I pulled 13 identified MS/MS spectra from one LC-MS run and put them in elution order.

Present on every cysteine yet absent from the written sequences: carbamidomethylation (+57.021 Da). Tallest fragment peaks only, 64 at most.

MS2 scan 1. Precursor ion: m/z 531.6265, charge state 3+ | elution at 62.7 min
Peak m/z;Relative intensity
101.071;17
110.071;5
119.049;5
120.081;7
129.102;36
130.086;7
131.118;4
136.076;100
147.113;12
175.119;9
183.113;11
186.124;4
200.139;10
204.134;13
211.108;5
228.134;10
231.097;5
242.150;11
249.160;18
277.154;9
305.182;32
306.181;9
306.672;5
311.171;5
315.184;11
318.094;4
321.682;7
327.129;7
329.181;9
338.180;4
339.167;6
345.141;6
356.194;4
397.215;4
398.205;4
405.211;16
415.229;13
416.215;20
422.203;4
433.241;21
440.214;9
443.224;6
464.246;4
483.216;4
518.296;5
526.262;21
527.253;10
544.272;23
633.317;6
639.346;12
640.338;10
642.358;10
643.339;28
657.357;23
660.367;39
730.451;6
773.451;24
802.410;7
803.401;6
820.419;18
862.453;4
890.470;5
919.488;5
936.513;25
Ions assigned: 147.113 is y1, 204.134 is y2, 305.182 is y3, 433.241 is y4, 660.367 is y6, 773.451 is y7, 936.513 is y8, 200.139 is b2, 329.181 is b3, 443.224 is b4, 544.272 is b5, 657.357 is b6, 820.419 is b7, 129.102 is y1-H2O, 130.086 is y1-NH3, 186.124 is y2-H2O, 415.229 is y4-H2O, 416.215 is y4-NH3, 642.358 is y6-H2O, 643.339 is y6-NH3, 321.682 is y6-H2O²⁺, 919.488 is y8-NH3, 183.113 is b2-NH3, 311.171 is b3-H2O, 526.262 is b5-H2O, 639.346 is b6-H2O, 802.410 is b7-H2O, 803.401 is b7-NH3, 228.134 is QV internal, 242.150 is LQ internal, 249.160 is IY-CO internal, 277.154 is IY internal, 327.129 is ENT-H2O internal, 345.141 is ENT internal, 356.194 is QVQ internal, 405.211 is YLQ internal, 518.296 is IYLQ internal, 101.071 is imm(Q), 136.076 is imm(Y)
Leading candidate: AKENTIYLQVQTGK (0.99)
Precursor error: +0.4 ppm | Taxon: Mus musculus

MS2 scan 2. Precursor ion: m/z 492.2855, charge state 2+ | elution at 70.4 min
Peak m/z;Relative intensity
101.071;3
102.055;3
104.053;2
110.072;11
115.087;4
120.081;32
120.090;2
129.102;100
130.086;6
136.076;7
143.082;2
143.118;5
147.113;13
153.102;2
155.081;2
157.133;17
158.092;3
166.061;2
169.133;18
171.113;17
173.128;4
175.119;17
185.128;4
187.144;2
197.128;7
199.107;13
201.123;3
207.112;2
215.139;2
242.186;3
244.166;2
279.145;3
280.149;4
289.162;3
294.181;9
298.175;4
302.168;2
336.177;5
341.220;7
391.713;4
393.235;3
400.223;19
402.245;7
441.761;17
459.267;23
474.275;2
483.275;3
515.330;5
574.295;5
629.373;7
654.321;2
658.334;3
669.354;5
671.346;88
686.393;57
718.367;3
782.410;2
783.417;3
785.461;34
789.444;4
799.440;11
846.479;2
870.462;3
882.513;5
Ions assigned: 175.119 is y1, 289.162 is y2, 402.245 is y3, 515.330 is y4, 629.373 is y5, 686.393 is y6, 785.461 is y7, 393.235 is y7²⁺, 882.513 is y8, 441.761 is y8²⁺, 199.107 is b2, 298.175 is b3, 158.092 is y1-NH3, 171.113 is a2, 483.275 is p-H2O²⁺, 341.220 is NLL internal
Leading candidate: TPVGNLLNR (0.99)
Precursor error: +0.5 ppm | Taxon: Mus musculus

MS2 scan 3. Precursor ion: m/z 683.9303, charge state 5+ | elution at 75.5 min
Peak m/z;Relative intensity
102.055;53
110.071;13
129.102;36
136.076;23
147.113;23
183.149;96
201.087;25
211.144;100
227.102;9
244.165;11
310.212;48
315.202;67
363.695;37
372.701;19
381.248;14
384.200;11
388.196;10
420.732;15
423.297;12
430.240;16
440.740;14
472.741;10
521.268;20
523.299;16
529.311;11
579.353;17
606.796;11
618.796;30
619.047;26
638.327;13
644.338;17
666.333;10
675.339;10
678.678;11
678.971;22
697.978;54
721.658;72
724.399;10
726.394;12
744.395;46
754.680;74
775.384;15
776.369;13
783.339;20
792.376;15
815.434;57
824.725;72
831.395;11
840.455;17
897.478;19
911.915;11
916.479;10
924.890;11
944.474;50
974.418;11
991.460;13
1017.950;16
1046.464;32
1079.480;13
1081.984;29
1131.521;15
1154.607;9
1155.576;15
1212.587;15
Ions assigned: 147.113 is y1, 315.202 is y3, 523.299 is y5, 638.327 is y6, 775.384 is y7, 388.196 is y7²⁺, 991.460 is y9, 783.339 is y15²⁺, 911.915 is y17²⁺, 1017.950 is y19²⁺, 678.971 is y19³⁺, 1046.464 is y20²⁺, 697.978 is y20³⁺, 1081.984 is y21²⁺, 721.658 is y21³⁺, 1131.521 is y22²⁺, 754.680 is y22³⁺, 792.376 is y23³⁺, 824.725 is y24³⁺, 211.144 is b2, 423.297 is b4, 744.395 is b7, 815.434 is b8, 944.474 is b9, 1154.607 is b11, 129.102 is y1-H2O, 579.353 is b6-H2O, 183.149 is a2, 916.479 is a9, 201.087 is AE internal, 227.102 is EP internal, 310.212 is PIV internal, 381.248 is PLVA internal, 102.055 is imm(E), 110.071 is imm(H)
Leading candidate: IPIVSSM(+15.99)AEPLVAGPDEKGETSAESEHDAHPAK (0.98)
Precursor error: -2.9 ppm | Taxon: Mus musculus

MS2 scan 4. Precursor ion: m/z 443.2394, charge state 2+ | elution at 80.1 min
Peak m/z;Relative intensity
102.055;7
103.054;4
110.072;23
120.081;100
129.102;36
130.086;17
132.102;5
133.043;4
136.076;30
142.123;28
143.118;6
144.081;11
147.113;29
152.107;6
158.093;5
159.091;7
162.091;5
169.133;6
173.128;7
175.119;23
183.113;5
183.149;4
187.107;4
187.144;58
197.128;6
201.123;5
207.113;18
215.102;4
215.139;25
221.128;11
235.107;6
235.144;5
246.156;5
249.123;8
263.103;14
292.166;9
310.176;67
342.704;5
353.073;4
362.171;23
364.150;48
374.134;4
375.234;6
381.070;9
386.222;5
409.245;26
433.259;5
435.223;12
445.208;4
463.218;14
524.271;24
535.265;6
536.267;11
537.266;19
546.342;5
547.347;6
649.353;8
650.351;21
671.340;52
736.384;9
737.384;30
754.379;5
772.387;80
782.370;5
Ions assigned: 147.113 is y1, 310.176 is y2, 409.245 is y3, 524.271 is y4, 671.340 is y5, 772.387 is y6, 215.139 is b2, 129.102 is y1-H2O, 130.086 is y1-NH3, 292.166 is y2-H2O, 754.379 is y6-H2O, 197.128 is b2-H2O, 187.144 is a2, 187.107 is DV-CO internal, 215.102 is DV internal, 221.128 is TF-CO internal, 235.107 is FD-CO internal, 249.123 is TF internal, 263.103 is FD internal, 362.171 is FDV internal, 364.150 is TFD internal, 463.218 is TFDV internal, 120.081 is imm(F), 136.076 is imm(Y)
Leading candidate: ITFDVYK (0.99)
Precursor error: -0.1 ppm | Taxon: Mus musculus

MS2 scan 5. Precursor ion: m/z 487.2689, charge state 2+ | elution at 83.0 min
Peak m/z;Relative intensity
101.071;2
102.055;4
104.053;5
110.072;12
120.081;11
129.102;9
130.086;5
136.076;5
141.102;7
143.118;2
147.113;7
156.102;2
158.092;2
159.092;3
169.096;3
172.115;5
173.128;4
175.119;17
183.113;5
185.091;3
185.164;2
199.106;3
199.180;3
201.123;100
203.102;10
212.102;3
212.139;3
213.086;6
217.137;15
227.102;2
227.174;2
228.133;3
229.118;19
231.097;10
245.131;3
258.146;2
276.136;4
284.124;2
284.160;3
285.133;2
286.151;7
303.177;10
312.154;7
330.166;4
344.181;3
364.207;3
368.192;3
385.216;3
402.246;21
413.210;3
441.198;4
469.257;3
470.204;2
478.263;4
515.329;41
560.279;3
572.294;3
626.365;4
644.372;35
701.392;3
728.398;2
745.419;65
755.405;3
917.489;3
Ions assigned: 175.119 is y1, 303.177 is y2, 402.246 is y3, 515.329 is y4, 644.372 is y5, 745.419 is y6, 229.118 is b2, 330.166 is b3, 572.294 is b5, 158.092 is y1-NH3, 286.151 is y2-NH3, 385.216 is y3-NH3, 626.365 is y5-H2O, 728.398 is y6-NH3, 364.207 is y6-H2O²⁺, 312.154 is b3-H2O, 441.198 is b4-H2O, 201.123 is a2, 478.263 is p-H2O²⁺, 203.102 is TE-CO internal, 213.086 is TE-H2O internal, 228.133 is VQ internal, 231.097 is TE internal, 344.181 is LTE internal, 101.071 is imm(Q), 102.055 is imm(E)
Leading candidate: DLTELVQR (0.99)
Precursor error: -0.8 ppm | Taxon: Mus musculus

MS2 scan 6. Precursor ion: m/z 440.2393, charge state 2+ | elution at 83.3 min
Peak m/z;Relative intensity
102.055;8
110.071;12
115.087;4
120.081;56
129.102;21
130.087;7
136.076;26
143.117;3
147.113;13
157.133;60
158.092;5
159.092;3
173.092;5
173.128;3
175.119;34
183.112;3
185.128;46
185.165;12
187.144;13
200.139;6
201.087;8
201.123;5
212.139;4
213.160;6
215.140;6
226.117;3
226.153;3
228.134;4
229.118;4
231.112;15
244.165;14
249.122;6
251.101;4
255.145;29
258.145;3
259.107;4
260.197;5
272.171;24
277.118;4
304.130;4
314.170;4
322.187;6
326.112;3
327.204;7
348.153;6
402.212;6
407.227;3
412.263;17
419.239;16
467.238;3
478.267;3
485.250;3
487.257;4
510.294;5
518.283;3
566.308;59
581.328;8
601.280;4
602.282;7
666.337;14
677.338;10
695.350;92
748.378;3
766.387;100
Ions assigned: 175.119 is y1, 272.171 is y2, 419.239 is y3, 566.308 is y4, 695.350 is y5, 766.387 is y6, 185.128 is b2, 314.170 is b3, 158.092 is y1-NH3, 255.145 is y2-NH3, 402.212 is y3-NH3, 677.338 is y5-H2O, 748.378 is y6-H2O, 157.133 is a2, 173.092 is AE-CO internal, 201.087 is AE internal, 249.122 is EF-CO internal, 259.107 is EF-H2O internal, 277.118 is EF internal, 348.153 is AEF internal, 102.055 is imm(E), 120.081 is imm(F)
Leading candidate: IAEFFPR (0.99)
Precursor error: -1.1 ppm | Taxon: Mus musculus

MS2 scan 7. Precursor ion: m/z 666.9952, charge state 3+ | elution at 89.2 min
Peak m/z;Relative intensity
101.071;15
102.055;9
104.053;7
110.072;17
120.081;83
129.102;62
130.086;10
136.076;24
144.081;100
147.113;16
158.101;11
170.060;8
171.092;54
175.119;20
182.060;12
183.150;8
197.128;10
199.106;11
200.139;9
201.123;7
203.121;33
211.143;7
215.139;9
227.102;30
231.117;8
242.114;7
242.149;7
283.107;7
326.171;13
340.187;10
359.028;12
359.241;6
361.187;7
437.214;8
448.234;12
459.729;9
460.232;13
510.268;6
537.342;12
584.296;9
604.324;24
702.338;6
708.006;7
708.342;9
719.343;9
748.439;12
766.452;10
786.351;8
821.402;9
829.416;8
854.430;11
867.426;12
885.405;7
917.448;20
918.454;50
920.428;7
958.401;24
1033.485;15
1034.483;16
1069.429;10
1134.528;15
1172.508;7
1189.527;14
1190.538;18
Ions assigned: 147.113 is y1, 584.296 is y4, 786.351 is y6, 958.401 is y8, 537.342 is b5, 766.452 is b7, 708.342 is b13²⁺, 129.102 is y1-H2O, 130.086 is y1-NH3, 1069.429 is y9-NH3, 748.439 is b7-H2O, 197.128 is a2, 101.071 is imm(Q), 110.072 is imm(H), 120.081 is imm(F)
Leading candidate: (-17.03)-QLAKIQTFQGDSDHNWK (0.90)
Precursor error: +2.1 ppm | Taxon: Mus musculus

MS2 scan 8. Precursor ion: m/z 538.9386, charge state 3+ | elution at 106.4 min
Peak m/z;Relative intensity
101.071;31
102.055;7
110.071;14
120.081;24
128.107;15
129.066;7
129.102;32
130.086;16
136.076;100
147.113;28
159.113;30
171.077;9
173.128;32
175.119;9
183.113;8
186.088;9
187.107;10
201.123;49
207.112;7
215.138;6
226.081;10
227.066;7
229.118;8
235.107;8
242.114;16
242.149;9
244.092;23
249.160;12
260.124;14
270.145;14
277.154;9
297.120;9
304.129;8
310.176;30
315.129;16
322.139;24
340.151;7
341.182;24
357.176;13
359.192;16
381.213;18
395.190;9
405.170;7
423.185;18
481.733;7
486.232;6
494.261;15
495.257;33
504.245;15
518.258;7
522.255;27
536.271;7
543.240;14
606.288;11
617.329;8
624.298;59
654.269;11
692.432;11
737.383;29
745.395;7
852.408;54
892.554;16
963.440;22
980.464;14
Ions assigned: 147.113 is y1, 310.176 is y2, 381.213 is y3, 495.257 is y4, 624.298 is y5, 737.383 is y6, 852.408 is y7, 980.464 is y8, 201.123 is b2, 359.192 is b4, 522.255 is b5, 129.102 is y1-H2O, 130.086 is y1-NH3, 606.288 is y5-H2O, 963.440 is y8-NH3, 481.733 is y8-H2O²⁺, 183.113 is b2-H2O, 270.145 is b3-H2O, 341.182 is b4-H2O, 504.245 is b5-H2O, 617.329 is b6-H2O, 173.128 is a2, 494.261 is a5, 186.088 is NA internal, 207.112 is AY-CO internal, 229.118 is DI internal, 235.107 is AY internal, 242.114 is TSA-H2O internal, 242.149 is LQ internal, 244.092 is QD internal, 249.160 is YL-CO internal, 260.124 is TSA internal, 277.154 is YL internal, 297.120 is ENA-H2O internal, 304.129 is SAY-H2O internal, 315.129 is ENA internal, 322.139 is SAY internal, 357.176 is LQD internal, 423.185 is TSAY internal, 101.071 is imm(Q), 102.055 is imm(E), 136.076 is imm(Y)
Leading candidate: VTSAYLQDIENAYK (0.99)
Precursor error: +0.2 ppm | Taxon: Mus musculus

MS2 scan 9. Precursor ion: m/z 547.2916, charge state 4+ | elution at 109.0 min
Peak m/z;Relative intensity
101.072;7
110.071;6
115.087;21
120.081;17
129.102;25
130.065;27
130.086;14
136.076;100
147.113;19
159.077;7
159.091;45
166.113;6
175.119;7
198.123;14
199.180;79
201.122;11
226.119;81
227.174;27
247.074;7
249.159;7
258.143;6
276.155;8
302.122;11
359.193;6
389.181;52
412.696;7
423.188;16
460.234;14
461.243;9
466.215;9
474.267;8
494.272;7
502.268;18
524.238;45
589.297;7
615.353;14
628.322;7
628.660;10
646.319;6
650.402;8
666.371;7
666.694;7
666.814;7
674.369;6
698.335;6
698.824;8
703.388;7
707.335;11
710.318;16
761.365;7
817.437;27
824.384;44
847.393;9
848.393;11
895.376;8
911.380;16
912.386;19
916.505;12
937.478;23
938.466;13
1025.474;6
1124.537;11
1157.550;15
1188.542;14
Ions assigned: 147.113 is y1, 703.388 is y6, 817.437 is y7, 916.505 is y8, 494.272 is b5, 824.384 is b9, 412.696 is b9²⁺, 937.478 is b10, 1157.550 is b12, 130.086 is y1-NH3, 226.119 is b3-H2O, 460.234 is b10-H2O²⁺, 129.102 is a2, 110.071 is imm(H), 136.076 is imm(Y)
Leading candidate: VGSHITGGDIYGIVNENSLIK (0.90)
Precursor error: -0.3 ppm | Taxon: Mus musculus

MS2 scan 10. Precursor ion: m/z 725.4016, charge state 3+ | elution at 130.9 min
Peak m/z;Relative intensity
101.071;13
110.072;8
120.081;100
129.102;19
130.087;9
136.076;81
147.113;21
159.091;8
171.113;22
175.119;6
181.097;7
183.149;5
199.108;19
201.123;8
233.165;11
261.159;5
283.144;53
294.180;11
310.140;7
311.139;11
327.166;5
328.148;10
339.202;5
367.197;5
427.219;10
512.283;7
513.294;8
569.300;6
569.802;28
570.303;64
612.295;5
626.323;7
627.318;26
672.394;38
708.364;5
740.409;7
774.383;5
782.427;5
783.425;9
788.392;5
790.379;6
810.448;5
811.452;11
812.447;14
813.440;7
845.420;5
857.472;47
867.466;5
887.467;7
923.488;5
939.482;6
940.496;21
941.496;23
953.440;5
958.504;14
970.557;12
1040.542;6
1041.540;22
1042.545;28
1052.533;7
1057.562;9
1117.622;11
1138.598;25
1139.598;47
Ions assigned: 147.113 is y1, 672.394 is y6, 857.472 is y8, 970.557 is y9, 1117.622 is y10, 201.123 is b2, 788.392 is b9, 887.467 is b10, 958.504 is b11, 1057.562 is b12, 129.102 is y1-H2O, 130.087 is y1-NH3, 783.425 is y7-NH3, 940.496 is b11-H2O, 310.140 is PTE-H2O internal, 327.166 is QPT internal, 328.148 is PTE internal, 427.219 is PTEV internal, 101.071 is imm(Q), 120.081 is imm(F), 941.496 is b11-H2O 13C
Leading candidate: ISAGLMTGGVAVFIGQPTEVVK (0.90)
Precursor error: +0.6 ppm | Taxon: Mus musculus

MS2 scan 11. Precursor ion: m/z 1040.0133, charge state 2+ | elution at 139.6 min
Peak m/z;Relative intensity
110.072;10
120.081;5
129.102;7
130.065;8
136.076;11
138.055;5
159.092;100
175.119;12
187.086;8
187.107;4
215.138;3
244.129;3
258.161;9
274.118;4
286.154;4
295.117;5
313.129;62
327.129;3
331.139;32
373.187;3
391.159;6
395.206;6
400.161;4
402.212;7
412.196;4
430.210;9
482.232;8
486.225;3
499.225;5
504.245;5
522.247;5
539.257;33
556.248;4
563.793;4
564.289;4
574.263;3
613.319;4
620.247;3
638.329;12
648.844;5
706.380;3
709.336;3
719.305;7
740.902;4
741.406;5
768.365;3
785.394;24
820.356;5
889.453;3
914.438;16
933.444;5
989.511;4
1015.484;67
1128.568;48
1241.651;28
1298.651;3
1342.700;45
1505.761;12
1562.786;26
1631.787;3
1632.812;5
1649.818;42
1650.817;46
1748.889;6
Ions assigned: 175.119 is y1, 395.206 is y3, 482.232 is y4, 539.257 is y5, 638.329 is y6, 785.394 is y7, 914.438 is y8, 1015.484 is y9, 1128.568 is y10, 1241.651 is y11, 1342.700 is y12, 1505.761 is y13, 1562.786 is y14, 1649.818 is y15, 1748.889 is y16, 331.139 is b3, 430.210 is b4, 574.263 is b6, 768.365 is y7-NH3, 313.129 is b3-H2O, 412.196 is b4-H2O, 499.225 is b5-H2O, 556.248 is b6-H2O, 820.356 is b8-H2O, 933.444 is b9-H2O, 402.212 is a4, 187.107 is VS internal, 215.138 is TL internal, 244.129 is VSG internal, 258.161 is WV-CO internal, 274.118 is SW internal, 286.154 is WV internal, 373.187 is SWV internal, 120.081 is imm(F), 136.076 is imm(Y), 159.092 is imm(W), 1650.817 is y15 13C
Leading candidate: GSWVSGYTLITEFVGSGYR (0.99)
Precursor error: +0.5 ppm | Taxon: Mus musculus

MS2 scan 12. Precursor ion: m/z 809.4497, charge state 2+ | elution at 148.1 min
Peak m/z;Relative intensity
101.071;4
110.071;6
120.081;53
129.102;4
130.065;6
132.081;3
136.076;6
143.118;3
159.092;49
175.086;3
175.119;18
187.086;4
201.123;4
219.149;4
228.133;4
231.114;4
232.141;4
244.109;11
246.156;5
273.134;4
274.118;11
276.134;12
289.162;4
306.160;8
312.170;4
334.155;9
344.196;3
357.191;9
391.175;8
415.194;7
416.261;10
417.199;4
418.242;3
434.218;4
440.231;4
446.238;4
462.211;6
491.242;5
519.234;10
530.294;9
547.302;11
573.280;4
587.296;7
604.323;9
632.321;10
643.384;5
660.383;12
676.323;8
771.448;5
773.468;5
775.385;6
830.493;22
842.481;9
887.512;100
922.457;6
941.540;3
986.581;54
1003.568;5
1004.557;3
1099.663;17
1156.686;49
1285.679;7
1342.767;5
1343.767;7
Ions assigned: 175.119 is y1, 246.156 is y2, 416.261 is y4, 547.302 is y5, 660.383 is y6, 773.468 is y7, 830.493 is y8, 887.512 is y9, 986.581 is y10, 1099.663 is y11, 1156.686 is y12, 1342.767 is y13, 276.134 is b3, 462.211 is b4, 519.234 is b5, 632.321 is b6, 101.071 is a2, 434.218 is a4, 491.242 is a5, 604.323 is a6, 228.133 is GGL internal, 244.109 is WG internal, 306.160 is FW-CO internal, 334.155 is FW internal, 357.191 is WGL internal, 391.175 is FWG internal, 120.081 is imm(F), 159.092 is imm(W), 1343.767 is y13 13C
Leading candidate: GAFWGLVGGLLMGLAR (0.99)
Precursor error: -0.8 ppm | Taxon: Mus musculus

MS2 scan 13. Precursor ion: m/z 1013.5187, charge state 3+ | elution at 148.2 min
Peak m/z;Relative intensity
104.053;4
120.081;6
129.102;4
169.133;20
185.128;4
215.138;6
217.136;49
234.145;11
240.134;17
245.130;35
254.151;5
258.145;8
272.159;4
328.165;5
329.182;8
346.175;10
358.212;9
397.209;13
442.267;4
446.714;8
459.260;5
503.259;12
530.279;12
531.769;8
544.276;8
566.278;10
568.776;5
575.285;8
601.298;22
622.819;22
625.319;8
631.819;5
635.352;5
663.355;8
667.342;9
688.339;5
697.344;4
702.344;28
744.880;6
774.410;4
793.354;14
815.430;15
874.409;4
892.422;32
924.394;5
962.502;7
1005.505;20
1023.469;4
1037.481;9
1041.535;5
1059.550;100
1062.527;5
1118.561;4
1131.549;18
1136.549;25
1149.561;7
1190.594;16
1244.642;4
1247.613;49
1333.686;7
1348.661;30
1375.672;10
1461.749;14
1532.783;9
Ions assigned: 234.145 is y2, 397.209 is y3, 544.276 is y4, 601.298 is y5, 702.344 is y6, 815.430 is y7, 962.502 is y8, 1059.550 is y9, 530.279 is y9²⁺, 1190.594 is y10, 1247.613 is y11, 1348.661 is y12, 1461.749 is y13, 1532.783 is y14, 245.130 is b2, 924.394 is b8, 1037.481 is b9, 1136.549 is b10, 129.102 is y1-H2O, 1041.535 is y9-H2O, 1375.672 is b13-H2O, 217.136 is a2, 185.128 is LA internal, 215.138 is LT internal, 240.134 is IGS-H2O internal, 254.151 is SLA-H2O internal, 258.145 is IGS internal, 272.159 is SLA internal, 328.165 is PFT-H2O internal, 329.182 is GSLA internal, 346.175 is PFT internal, 358.212 is PFL internal, 459.260 is PFLT internal, 663.355 is PFLTGF internal, 104.053 is imm(M), 120.081 is imm(F)
Leading candidate: IMPFTSSCLVIGSLALTGMPFLTGFYSK (0.99)
Precursor error: -0.8 ppm

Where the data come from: This sample is of Mus musculus origin. Experimental condition: genotype: wild type; material: kidney; extract: integral membrane fraction (carbonate-extracted); time: adult. Protein digestion was performed with trypsin.